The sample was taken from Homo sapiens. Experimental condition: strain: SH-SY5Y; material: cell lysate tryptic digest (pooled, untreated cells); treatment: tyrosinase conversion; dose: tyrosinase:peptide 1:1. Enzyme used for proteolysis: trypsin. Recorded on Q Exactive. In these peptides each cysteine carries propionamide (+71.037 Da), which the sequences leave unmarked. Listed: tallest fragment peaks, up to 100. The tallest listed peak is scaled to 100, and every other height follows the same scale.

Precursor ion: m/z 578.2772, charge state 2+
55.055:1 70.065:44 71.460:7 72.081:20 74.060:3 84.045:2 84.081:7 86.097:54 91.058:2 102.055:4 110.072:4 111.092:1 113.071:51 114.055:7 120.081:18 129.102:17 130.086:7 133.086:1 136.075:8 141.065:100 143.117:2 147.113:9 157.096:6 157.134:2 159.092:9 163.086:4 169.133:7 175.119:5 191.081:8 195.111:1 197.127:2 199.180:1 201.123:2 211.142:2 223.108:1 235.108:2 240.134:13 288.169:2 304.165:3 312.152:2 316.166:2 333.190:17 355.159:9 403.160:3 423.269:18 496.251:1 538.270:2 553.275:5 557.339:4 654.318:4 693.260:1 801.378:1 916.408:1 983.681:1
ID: (+43.01)-PVDFTGYWK
Assignment confidence: 85%
Other contenders: none
Theoretical neutral mass: 1154.5397 Da
Share of listed intensity explained: 68%
Bonds covered: 8 of 8
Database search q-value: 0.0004
Source protein: Retinol-binding protein 1 (RBP1, P09455)
Organism: Homo sapiens
Precursor neutral mass: 1154.540 Da
Interpreted peaks: 70.065 = immonium P, 72.081 = immonium V, 74.060 = immonium T, 84.081 = immonium K-17, 113.071 = a1, 120.081 = immonium F, 129.102 = y1-18, 130.086 = y1-17, 136.075 = immonium Y, 141.065 = b1, 147.113 = y1, 159.092 = immonium W, 240.134 = b2, 316.166 = y2-17, 333.190 = y2, 355.159 = b3, 496.251 = y3, 553.275 = y4, 654.318 = y5, 801.378 = y6, 916.408 = y7